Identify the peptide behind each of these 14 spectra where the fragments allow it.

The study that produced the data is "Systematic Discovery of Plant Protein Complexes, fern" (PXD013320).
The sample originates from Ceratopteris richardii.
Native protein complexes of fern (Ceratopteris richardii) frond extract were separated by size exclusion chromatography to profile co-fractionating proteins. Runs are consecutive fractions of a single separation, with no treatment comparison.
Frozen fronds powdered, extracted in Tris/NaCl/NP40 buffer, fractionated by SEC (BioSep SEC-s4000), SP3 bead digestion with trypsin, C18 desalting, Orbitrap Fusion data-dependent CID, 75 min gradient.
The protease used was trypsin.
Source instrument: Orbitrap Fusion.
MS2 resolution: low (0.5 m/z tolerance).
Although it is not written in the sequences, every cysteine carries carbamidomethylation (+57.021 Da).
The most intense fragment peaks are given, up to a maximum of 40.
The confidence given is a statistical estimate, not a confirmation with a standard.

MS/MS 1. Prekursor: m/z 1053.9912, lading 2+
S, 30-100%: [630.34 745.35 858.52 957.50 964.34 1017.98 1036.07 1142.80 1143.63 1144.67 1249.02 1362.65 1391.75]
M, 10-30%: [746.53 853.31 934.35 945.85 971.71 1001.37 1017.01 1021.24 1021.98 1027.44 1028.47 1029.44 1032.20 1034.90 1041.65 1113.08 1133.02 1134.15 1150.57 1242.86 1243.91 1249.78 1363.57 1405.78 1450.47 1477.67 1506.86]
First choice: M[+15.9949]DYFEYVWVLDPIDGTK
Conf.: strong
Other candidates: nothing close
Fragment ions:
* 630.34 = y6+
* 745.35 = y7+
* 746.53 = y7+ iso1
* 858.52 = y8+
* 957.50 = y9+
* 964.34 = b7+
* 1143.63 = y10+
* 1144.67 = y10+ iso1
* 1150.57 = b8+
* 1362.65 = b10+
* 1363.57 = b10+ iso1
* 1405.78 = y12+
* 1477.67 = b11+

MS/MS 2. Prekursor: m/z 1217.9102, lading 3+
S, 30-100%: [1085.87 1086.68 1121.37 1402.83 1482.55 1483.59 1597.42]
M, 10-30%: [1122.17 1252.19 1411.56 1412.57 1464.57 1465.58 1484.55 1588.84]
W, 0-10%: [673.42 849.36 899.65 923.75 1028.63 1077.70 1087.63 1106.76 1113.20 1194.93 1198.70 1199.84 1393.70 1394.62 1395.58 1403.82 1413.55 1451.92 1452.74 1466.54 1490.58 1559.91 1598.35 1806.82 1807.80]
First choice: YGQDATNVGDEGGFAPNIQENM[+15.9949]EGLELLNVAIEK
Conf.: strong
Other candidates: nothing close
Fragment ions:
* 673.42 = y6+
* 849.36 = b8+
* 899.65 = y8+
* 923.75 = y16++
* 1028.63 = y9+
* 1085.87 = y19++
* 1121.37 = y20++
* 1194.93 = y21++
* 1198.70 = y11+
* 1411.56 = b14+
* 1412.57 = b14+ iso1
* 1451.92 = y27++
* 1464.57 = b15-H2O+
* 1465.58 = b15-NH3+
* 1466.54 = b15-NH3+ iso1
* 1482.55 = b15+
* 1483.59 = b15+ iso1
* 1588.84 = y14+
* 1806.82 = b18+
* 1807.80 = b18+ iso1

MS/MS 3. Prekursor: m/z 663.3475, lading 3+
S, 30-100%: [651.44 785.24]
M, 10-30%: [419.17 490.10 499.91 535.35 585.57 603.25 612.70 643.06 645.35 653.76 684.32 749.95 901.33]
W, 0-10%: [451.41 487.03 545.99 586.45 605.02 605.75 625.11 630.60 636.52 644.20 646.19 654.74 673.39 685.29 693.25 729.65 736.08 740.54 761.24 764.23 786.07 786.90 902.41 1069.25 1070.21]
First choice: DPNANIIM[+15.9949]LATGTGIAPFR
Conf.: strong
Other candidates: nothing close
Fragment ions:
* 419.17 = y3+
* 490.10 = y4+
* 499.91 = b9++
* 535.35 = b10++
* 585.57 = b11++
* 603.25 = y5+
* 625.11 = b6+
* 673.39 = y13-H2O++
* 684.32 = b14-H2O++
* 693.25 = b14++
* 749.95 = b15++
* 761.24 = y7+
* 785.24 = b16++
* 901.33 = y9-H2O+
* 902.41 = y9-H2O+ iso1
* 1069.25 = b10+
* 1070.21 = b10+ iso1

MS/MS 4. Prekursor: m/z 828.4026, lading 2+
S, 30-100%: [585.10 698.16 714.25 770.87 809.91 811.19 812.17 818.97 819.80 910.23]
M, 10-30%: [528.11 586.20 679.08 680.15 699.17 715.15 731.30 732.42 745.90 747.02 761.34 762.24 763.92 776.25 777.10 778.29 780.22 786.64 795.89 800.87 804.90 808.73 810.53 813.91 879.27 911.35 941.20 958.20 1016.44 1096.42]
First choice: DIGCNWVILGHSER
Conf.: very strong
Other candidates: nothing close
Fragment ions:
* 528.11 = y4+
* 585.10 = y5+
* 586.20 = y5+ iso1
* 698.16 = y6+
* 699.17 = y6+ iso1
* 714.25 = y12++
* 770.87 = y13++
* 811.19 = y7+
* 812.17 = y7+ iso1
* 818.97 = precursor-H2O++
* 910.23 = y8+
* 911.35 = y8+ iso1
* 941.20 = b8-NH3+
* 958.20 = b8+
* 1096.42 = y9+

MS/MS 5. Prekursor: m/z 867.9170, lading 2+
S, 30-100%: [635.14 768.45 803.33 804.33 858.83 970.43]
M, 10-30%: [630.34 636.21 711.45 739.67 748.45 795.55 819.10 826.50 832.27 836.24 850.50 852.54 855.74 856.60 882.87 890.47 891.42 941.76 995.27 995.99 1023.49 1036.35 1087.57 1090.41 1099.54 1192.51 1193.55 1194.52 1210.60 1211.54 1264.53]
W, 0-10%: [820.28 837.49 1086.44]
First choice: QAVTAAGSGCMAALAAER
Conf.: strong
Other candidates: nothing close
Fragment ions:
* 630.34 = y6+
* 768.45 = y16++
* 832.27 = y8+
* 858.83 = precursor-H2O++
* 1087.57 = b12-H2O+
* 1193.55 = y12+
* 1194.52 = y12+ iso1
* 1264.53 = y13+

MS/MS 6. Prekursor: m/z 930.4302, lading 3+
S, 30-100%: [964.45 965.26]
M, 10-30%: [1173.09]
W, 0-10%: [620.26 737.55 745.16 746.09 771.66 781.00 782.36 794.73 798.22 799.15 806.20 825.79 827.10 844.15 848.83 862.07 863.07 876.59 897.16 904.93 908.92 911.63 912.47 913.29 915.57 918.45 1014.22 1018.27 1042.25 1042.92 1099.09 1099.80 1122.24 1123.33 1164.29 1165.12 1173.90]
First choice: EDSIM[+15.9949]NGVPLEDFGGGHPDPNLTYAK
Conf.: strong
Other candidates: nothing close
Fragment ions:
* 794.73 = y15++
* 806.20 = y7+
* 844.15 = b8-H2O+
* 862.07 = b8+
* 964.45 = y18++
* 1014.22 = y19++
* 1018.27 = y9+
* 1099.80 = y21++
* 1173.09 = y22++

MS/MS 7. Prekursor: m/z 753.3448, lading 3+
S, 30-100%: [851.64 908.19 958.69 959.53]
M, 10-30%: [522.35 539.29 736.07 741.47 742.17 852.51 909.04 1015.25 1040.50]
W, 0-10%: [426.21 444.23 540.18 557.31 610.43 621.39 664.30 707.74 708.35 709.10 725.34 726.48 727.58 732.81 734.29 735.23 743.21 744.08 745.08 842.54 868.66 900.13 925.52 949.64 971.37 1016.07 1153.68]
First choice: DNLTLWTSDLQDDGGDDHIK
Conf.: strong
Other candidates: nothing close
Fragment ions:
* 426.21 = b4-H2O+
* 444.23 = b4+
* 539.29 = b5-H2O+
* 557.31 = b5+
* 664.30 = y12++
* 707.74 = y13++
* 725.34 = b6-H2O+
* 741.47 = y7+
* 851.64 = y15++
* 908.19 = y16++
* 958.69 = y17++
* 971.37 = y9+
* 1015.25 = y18++

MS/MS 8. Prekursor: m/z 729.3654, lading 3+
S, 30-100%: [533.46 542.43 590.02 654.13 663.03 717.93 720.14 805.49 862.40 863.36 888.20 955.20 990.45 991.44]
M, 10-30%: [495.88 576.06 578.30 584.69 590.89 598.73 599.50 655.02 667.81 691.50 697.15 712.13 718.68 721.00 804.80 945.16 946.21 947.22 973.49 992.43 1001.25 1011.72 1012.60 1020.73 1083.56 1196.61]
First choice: FLGHNGEINTLQGNLNWMK
Conf.: strong
Other candidates: nothing close
Fragment ions:
* 495.88 = y8++
* 533.46 = b10-H2O++
* 542.43 = b10++
* 578.30 = y4+
* 590.02 = b11-H2O++
* 598.73 = b11++
* 663.03 = b12++
* 691.50 = y5+ or b13++
* 804.80 = b15++
* 805.49 = y6+
* 862.40 = y7+
* 863.36 = y7+ iso1
* 955.20 = b17++
* 973.49 = y8-NH3+
* 990.45 = y8+
* 991.44 = y8+ iso1
* 1020.73 = b18++
* 1083.56 = b10+
* 1196.61 = b11+

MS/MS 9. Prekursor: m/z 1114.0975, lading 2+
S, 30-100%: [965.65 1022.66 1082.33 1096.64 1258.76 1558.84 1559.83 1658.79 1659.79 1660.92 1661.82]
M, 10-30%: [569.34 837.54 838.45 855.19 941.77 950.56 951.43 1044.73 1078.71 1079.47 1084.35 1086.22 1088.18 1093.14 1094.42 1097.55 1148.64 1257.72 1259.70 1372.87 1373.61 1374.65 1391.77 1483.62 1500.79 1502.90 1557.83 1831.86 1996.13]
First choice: ALITGITGQDGSYLTEFLLSK
Conf.: strong
Other candidates: nothing close
Fragment ions:
* 569.34 = b6+
* 837.54 = y7+ or b9-H2O+
* 950.56 = y8+
* 965.65 = y18++
* 1078.71 = y20++
* 1096.64 = b12-H2O+ or y9-NH3+
* 1257.72 = y11+
* 1372.87 = y12+ or b14-H2O+
* 1500.79 = y13+
* 1557.83 = y14+
* 1658.79 = y15+

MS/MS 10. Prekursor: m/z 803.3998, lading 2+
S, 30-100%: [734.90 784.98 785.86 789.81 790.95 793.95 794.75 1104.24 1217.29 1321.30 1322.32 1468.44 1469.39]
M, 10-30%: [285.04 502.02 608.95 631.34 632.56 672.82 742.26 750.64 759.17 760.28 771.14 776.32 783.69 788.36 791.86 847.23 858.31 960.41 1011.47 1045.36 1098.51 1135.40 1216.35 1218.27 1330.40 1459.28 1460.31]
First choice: HFGENYVQEILEK
Conf.: very strong
Other candidates: nothing close
Fragment ions:
* 285.04 = b2+
* 502.02 = y4+
* 631.34 = y5+
* 632.56 = y10++
* 734.90 = y12++
* 742.26 = y6-NH3+
* 759.17 = y6+
* 793.95 = precursor-H2O++
* 847.23 = b7+
* 858.31 = y7+
* 1104.24 = b9+
* 1135.40 = y9+
* 1217.29 = b10+
* 1218.27 = b10+ iso1
* 1321.30 = y11+
* 1322.32 = y11+ iso1
* 1330.40 = b11+
* 1459.28 = b12+
* 1468.44 = y12+

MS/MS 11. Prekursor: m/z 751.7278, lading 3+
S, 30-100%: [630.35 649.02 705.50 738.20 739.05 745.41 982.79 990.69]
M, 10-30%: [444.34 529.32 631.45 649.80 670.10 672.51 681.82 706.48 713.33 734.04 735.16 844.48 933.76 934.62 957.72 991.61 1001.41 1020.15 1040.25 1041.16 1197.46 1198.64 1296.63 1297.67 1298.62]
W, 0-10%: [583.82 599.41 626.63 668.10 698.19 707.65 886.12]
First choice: MPTFFETFPVVLVDGEGIVR
Conf.: strong
Other candidates: nothing close
Fragment ions:
* 444.34 = y4+
* 599.41 = b10++
* 630.35 = y6+
* 631.45 = y6+ iso1
* 649.02 = b11++
* 705.50 = b12++
* 745.41 = y7+
* 844.48 = y8+
* 990.69 = b18++
* 1001.41 = b8+
* 1040.25 = b19++
* 1197.46 = b10+
* 1198.64 = b10+ iso1
* 1296.63 = b11+
* 1297.67 = b11+ iso1

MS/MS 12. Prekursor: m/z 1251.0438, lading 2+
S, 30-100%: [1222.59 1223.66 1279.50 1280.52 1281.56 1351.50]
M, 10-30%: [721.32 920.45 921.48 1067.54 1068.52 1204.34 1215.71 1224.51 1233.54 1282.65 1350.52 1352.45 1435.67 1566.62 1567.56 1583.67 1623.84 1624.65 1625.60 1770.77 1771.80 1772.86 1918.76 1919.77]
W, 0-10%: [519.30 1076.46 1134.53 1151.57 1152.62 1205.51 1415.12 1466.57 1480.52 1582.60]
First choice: ELVEIM[+15.9949]FGSEAPDFGAASDGDGDR
Conf.: strong
Other candidates: nothing close
Fragment ions:
* 519.30 = y5+
* 721.32 = y7+
* 920.45 = y10+
* 921.48 = y10+ iso1
* 1067.54 = y11+
* 1134.53 = b10-NH3+
* 1151.57 = b10+
* 1222.59 = b11+
* 1223.66 = b11+ iso1
* 1279.50 = y13+
* 1280.52 = y13+ iso1
* 1350.52 = y14+
* 1566.62 = y16+
* 1567.56 = y16+ iso1
* 1623.84 = y17+
* 1770.77 = y18+
* 1771.80 = y18+ iso1

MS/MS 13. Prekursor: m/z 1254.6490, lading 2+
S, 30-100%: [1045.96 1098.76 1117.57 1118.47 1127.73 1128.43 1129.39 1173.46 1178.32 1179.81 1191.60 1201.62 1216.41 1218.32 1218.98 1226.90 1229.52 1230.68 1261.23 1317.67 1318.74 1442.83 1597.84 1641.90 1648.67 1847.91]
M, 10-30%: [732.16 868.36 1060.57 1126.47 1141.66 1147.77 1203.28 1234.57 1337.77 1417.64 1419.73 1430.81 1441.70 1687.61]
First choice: MELSSLTQTSISLPFITATADGPK
Conf.: weak
Other candidates: nothing close
Fragment ions:
* 1060.57 = b10-H2O+
* 1117.57 = y11+
* 1118.47 = y11+ iso1
* 1191.60 = b11+
* 1230.68 = y12+
* 1317.67 = y13+
* 1318.74 = y13+ iso1
* 1430.81 = y14+
* 1847.91 = y18+

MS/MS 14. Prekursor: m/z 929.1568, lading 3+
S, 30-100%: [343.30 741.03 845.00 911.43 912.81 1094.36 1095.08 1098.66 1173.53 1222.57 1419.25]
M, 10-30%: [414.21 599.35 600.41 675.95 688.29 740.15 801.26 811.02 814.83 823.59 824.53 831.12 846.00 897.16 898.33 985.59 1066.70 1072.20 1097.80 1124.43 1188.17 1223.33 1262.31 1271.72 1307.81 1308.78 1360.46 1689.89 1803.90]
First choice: AGVTPELVEEVFFGNVLSANLGQAPAR
Conf.: strong
Other candidates: nothing close
Fragment ions:
* 343.30 = y3+
* 414.21 = y4+
* 599.35 = y6+
* 845.00 = b16++
* 1094.36 = b21++
* 1097.80 = y11+
* 1124.43 = b11+
* 1222.57 = b24++
* 1271.72 = b12+